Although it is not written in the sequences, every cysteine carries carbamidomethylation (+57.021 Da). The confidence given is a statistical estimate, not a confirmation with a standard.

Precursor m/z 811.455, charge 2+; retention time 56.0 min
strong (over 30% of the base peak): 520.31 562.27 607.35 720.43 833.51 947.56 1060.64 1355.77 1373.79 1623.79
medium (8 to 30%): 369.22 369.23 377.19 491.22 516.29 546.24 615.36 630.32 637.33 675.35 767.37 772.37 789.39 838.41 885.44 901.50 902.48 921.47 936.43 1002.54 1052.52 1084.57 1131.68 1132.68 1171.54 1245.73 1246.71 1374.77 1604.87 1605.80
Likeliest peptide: TFQNAINILSPYIK
Reliability: almost certain
Modifications: none; Calculated mass: 1620.8875 Da; Share of listed intensity explained: 71%; From protein: MBL fold metallo-hydrolase (D1632_16035, A0A3M7L8J4); Protein positions: 188-201; Measured neutral mass: 1620.895 Da
Peaks accounted for: 947.56 y8+; 520.31 y4+; 607.35 y5+; 720.43 y6+; 1060.64 y9+; 562.27 b5+; 1355.77 y12-H2O+; 1373.79 y12+; 833.51 y7+; 675.35 b6+; 902.48 b8+; 1132.68 y10+ isotope; 377.19 b3+; 1131.68 y10+; 1245.73 y11+; 491.22 b4+; 885.44 b8-NH3+; 789.39 b7+; 772.37 b7-NH3+

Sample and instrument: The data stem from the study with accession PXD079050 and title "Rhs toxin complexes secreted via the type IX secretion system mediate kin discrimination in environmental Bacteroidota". Source organism: Chryseobacterium nematophagum. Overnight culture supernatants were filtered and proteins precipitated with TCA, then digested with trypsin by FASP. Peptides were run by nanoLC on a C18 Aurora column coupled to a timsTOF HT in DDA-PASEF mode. The sample: material: culture supernatant (secreted proteins); time: overnight culture; extract: TCA precipitation. The digest was prepared with trypsin. The instrument was timsTOF HT.